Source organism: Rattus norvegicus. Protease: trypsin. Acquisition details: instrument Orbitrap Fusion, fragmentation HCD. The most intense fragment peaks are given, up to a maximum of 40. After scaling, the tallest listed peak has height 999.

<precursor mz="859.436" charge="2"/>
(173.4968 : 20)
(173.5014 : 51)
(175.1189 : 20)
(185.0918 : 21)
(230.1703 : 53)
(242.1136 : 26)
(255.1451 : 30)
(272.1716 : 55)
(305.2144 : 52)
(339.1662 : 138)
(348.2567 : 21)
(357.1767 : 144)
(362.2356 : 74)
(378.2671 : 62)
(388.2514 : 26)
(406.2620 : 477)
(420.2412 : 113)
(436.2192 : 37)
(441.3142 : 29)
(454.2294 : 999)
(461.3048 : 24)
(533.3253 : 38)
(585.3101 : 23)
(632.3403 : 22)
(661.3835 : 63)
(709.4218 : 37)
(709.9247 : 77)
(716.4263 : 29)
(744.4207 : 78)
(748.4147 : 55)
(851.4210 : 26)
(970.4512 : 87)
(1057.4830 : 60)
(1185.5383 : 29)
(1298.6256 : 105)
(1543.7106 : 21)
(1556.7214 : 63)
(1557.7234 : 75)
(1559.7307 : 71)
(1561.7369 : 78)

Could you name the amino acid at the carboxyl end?
R, that is, arginine.

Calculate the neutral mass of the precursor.
Neutral mass = 2 × (m/z − 1.00728) = 1716.857 Da.

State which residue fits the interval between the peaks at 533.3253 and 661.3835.
With a residue mass of 128.0586, glutamine (Q) matches the gap of 128.0582.

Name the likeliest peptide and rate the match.
(+304.21)-DLQSPQC(+57.02)GQQPR
How sure: 0.99

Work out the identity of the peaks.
[(175.1189, "y1"), (255.1451, "y2-NH3"), (272.1716, "y2"), (305.2144, "cleaved tag"), (420.2412, "b1"), (533.3253, "b2"), (585.3101, "y5"), (661.3835, "b3"), (748.4147, "b4"), (970.4512, "y8"), (1057.4830, "y9"), (1185.5383, "y10"), (1298.6256, "y11")]

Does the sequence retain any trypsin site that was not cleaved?
No missed sites.